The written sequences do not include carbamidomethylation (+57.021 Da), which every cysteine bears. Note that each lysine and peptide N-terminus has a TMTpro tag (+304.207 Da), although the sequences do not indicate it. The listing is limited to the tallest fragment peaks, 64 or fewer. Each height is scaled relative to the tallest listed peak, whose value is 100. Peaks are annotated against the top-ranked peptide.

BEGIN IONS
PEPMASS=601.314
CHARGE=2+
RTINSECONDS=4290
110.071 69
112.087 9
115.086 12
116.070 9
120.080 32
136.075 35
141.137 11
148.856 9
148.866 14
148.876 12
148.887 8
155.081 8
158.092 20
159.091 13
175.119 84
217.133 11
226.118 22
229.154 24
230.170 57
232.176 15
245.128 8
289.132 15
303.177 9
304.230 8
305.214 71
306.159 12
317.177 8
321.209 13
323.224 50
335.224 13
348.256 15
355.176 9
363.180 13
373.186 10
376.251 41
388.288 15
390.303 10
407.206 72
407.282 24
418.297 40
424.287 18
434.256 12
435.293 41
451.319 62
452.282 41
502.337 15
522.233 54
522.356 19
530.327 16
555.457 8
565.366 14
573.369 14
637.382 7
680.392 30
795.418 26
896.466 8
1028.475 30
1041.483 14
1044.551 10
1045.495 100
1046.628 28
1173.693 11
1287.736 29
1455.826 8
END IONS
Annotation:
175.12: y1 +R
306.16: y2 +M
407.21: y3 +T
522.23: y4 +D
452.28: b1 +F
565.37: b2 +I
680.39: b3 +D
795.42: b4 +D
896.47: b5 +T
158.09: y1-NH3
289.13: y2-NH3
424.29: a1
112.09: imm(R-NH3)
120.08: imm(F)
305.21: intact tag
Ranking:
#1 FIDDTMR (99%)
Modified residues: only the fixed ones; Molecular formula: C46[13C]7H85N11[15N]2O16S; Calculated mass: 1200.6133 Da; Share of listed intensity explained: 33%; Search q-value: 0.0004; From protein: 1-phosphatidylinositol 4,5-bisphosphate phosphodiesterase gamma-2 (Plcg2, Q8CIH5); Location: 272-278; Neutral mass: 1200.613 Da; Order not shown by the fragments: none

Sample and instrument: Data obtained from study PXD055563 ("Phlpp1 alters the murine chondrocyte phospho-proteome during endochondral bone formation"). The sample is from Mus musculus. The sample: material: chondrocytes; extract: total protein (unenriched); fraction: 01. For digestion, trypsin was used. MS/MS acquired on Orbitrap Fusion Lumos.